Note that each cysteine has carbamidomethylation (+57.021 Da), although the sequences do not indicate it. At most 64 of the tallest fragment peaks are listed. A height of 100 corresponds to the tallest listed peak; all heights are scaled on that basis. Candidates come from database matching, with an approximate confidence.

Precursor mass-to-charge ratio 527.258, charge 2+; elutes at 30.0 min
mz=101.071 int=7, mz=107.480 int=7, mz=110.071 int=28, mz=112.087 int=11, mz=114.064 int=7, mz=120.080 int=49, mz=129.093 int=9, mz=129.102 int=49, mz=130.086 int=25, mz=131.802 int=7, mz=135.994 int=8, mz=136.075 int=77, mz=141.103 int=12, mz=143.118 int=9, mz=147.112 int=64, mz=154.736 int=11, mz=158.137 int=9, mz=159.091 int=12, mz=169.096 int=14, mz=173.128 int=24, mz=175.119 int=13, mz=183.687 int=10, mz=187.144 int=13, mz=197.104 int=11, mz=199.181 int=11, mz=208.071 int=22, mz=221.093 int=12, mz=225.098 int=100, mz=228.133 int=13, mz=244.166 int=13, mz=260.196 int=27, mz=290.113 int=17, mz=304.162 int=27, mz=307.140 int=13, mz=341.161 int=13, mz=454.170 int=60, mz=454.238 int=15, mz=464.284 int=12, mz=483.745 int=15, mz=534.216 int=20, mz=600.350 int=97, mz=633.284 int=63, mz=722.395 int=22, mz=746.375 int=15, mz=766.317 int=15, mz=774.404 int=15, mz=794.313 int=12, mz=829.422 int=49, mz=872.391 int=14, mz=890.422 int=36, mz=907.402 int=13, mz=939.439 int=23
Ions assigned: y1 +K (147.112); y2 +L (260.196); y5 +PGW (600.350); y7 +ND (829.422); y8 2+ +H (483.745); b2 +SH (225.098); b4 +ND (454.170); b7 +PGW (794.313); b8 +L (907.402); y1-H2O (129.102); y1-NH3 (130.086); a2 (197.104); internal-PGW (341.161); immonium H (110.071); immonium W (159.091)
Top candidate: SHNDPGWLK
Posterior probability: 0.90
Not ruled out: SHNDPGWIK (prob. 0.05)
Leucine and isoleucine cannot be told apart here.
Monoisotopic mass: 1052.5039 Da | Matched intensity: 46% | Backbone bonds with an ion: 5 of 8 | Observed mass: 1052.501 Da

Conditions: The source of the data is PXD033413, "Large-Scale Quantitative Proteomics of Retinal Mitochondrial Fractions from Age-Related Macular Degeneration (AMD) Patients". Sample organism: Homo sapiens. The digestion used trypsin. The spectra were recorded on Orbitrap Fusion Lumos.